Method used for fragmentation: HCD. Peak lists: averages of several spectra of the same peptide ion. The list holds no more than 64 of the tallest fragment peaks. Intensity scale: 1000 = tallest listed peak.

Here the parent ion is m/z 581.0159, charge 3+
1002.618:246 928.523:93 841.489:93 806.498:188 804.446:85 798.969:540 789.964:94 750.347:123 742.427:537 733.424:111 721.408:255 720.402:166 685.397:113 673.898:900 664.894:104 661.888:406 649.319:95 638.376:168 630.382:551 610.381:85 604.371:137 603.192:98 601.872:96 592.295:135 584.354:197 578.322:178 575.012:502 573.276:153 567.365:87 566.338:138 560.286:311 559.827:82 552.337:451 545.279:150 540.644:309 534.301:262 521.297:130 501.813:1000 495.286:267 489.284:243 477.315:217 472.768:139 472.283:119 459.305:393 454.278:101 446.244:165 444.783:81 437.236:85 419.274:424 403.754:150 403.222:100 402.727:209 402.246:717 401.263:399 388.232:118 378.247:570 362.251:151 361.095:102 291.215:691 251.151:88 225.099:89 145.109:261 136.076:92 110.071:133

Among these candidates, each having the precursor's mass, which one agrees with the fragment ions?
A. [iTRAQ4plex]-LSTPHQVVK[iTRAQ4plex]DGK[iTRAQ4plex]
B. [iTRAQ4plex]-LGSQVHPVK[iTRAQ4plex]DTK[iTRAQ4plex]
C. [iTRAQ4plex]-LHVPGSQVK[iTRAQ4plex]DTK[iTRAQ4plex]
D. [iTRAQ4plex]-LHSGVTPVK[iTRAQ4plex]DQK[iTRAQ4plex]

[iTRAQ4plex]-LHSGVTPVK[iTRAQ4plex]DQK[iTRAQ4plex], choice D. Count of matched b and y ions: 2 for A, 3 for B, 3 for C and 15 for D.

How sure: 0.99
Peak identities: {"y1": 291.215, "y2": 419.274, "y3": 534.301, "y4": 806.498, "y4++": 403.754, "y6": 1002.618, "y6++": 501.813, "y7++": 552.337, "y8++": 601.872, "y9++": 630.382, "y10++": 673.898, "y11++": 742.427, "y11+++": 495.286, "b5": 638.376, "b9++": 604.371, "b10++": 661.888, "y2-H2O": 401.263, "y2-NH3": 402.246, "y10-H2O++": 664.894, "y11-H2O++": 733.424, "b4-H2O": 521.297, "b6-H2O": 721.408, "a5": 610.381, "precursor-H2O+++": 575.012, "int HS": 225.099, "int K[iTRAQ4plex]D": 388.232, "int PVK[iTRAQ4plex]D": 584.354, "immonium H": 110.071, "tag ion": 145.109}